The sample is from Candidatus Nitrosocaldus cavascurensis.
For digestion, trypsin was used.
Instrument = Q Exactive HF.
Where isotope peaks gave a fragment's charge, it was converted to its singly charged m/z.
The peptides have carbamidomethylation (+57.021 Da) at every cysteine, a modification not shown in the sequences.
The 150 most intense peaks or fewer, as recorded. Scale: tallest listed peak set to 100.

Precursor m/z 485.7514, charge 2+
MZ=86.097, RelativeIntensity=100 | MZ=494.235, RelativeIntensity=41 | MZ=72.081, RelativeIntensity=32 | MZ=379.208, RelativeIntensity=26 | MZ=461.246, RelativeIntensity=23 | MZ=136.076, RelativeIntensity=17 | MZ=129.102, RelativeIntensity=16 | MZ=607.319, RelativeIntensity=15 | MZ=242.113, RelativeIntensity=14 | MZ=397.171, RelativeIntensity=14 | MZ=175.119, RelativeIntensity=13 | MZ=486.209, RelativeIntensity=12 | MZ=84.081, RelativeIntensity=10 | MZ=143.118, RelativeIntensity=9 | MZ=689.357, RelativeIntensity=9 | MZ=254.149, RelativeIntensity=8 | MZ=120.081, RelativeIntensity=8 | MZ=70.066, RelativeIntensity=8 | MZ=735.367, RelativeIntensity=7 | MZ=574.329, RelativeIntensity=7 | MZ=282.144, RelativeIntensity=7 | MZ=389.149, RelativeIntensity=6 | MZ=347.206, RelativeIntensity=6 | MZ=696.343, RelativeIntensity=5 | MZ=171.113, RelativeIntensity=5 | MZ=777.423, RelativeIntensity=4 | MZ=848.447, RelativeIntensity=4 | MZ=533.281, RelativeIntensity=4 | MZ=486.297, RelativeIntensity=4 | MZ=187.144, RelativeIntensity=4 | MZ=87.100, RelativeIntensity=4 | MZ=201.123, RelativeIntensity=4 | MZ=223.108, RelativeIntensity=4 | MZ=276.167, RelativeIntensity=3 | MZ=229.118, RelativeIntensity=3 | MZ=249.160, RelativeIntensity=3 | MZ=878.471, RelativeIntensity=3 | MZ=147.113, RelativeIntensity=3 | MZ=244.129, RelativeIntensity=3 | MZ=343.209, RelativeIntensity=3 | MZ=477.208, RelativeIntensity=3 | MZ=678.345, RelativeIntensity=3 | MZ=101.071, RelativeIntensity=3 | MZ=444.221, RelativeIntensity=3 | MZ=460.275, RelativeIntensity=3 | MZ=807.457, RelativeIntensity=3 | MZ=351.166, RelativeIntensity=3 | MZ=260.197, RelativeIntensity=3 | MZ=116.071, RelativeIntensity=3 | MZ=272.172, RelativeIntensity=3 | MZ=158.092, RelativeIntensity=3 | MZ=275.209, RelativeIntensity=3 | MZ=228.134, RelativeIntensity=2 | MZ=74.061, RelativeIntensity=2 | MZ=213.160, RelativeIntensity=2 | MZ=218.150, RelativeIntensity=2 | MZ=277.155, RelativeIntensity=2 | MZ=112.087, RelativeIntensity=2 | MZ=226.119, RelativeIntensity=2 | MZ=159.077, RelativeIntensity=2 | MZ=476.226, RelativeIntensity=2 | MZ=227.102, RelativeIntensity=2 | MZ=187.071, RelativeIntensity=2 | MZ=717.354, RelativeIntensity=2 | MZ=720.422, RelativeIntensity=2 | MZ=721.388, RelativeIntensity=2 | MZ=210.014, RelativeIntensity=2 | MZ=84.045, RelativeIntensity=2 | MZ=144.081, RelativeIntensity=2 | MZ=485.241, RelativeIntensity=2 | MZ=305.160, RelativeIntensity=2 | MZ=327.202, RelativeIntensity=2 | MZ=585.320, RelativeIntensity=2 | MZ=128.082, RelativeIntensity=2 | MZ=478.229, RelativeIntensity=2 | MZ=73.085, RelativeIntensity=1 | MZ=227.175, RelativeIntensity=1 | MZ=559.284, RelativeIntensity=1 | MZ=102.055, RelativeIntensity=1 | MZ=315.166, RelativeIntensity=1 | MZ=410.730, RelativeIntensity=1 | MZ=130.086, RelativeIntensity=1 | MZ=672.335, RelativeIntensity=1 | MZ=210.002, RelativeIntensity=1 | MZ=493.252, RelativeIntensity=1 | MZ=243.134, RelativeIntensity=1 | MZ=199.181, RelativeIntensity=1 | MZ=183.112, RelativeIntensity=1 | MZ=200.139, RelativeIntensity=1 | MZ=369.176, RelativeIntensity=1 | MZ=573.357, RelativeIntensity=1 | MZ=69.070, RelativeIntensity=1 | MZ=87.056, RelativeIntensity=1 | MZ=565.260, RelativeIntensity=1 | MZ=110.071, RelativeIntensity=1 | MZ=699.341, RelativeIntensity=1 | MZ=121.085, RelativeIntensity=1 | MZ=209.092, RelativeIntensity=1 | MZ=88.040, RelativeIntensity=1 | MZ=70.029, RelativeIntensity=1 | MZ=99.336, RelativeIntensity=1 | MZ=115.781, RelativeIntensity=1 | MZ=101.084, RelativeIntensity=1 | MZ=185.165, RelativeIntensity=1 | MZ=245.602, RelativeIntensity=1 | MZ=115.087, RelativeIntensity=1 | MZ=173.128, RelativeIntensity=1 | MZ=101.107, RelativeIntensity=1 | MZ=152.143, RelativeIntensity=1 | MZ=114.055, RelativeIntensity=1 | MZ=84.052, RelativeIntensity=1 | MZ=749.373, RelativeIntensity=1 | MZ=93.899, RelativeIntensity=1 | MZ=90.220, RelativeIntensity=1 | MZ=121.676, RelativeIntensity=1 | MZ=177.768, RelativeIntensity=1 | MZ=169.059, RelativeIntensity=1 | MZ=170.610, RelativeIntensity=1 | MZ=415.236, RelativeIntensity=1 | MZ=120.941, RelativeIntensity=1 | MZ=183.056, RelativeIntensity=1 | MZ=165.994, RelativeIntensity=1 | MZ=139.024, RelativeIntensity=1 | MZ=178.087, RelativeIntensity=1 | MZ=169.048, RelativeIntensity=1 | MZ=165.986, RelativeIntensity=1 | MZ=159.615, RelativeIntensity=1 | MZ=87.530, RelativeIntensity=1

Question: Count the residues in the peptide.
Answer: Peptide length = 9 residues.

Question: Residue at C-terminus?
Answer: Arginine, written R.

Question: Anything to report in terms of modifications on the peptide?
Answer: Modified: yes (cyclisation to pyroglutamate on the N-terminus).

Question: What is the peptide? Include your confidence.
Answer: [Gln->pyro-Glu]-QGIDLNATR
How sure: 0.99
Also possible: none

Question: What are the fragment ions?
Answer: 74.061 imm(T), 84.045 a1, 86.097 imm(L/I), 87.056 imm(N), 87.100 imm(L/I) isotope, 88.040 imm(D), 101.071 imm(Q), 112.087 imm(R-NH3), 158.092 y1-NH3, 169.059 b2, 175.119 y1, 254.149 a3, 276.167 y2, 282.144 b3, 347.206 y3, 369.176 a4, 397.171 b4, 444.221 y4-NH3, 461.246 y4, 574.329 y5, 672.335 y6-NH3, 689.357 y6

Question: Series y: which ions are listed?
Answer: y1, y2, y3, y4, y5 and y6.

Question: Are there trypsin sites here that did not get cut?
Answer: Missed cleavages: none.

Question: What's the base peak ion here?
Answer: At m/z 86.097: imm(L/I), corresponding to the immonium ion of leucine or isoleucine.

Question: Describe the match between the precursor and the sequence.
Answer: The m/z calculates to 485.7513, so the error is +0.3 ppm.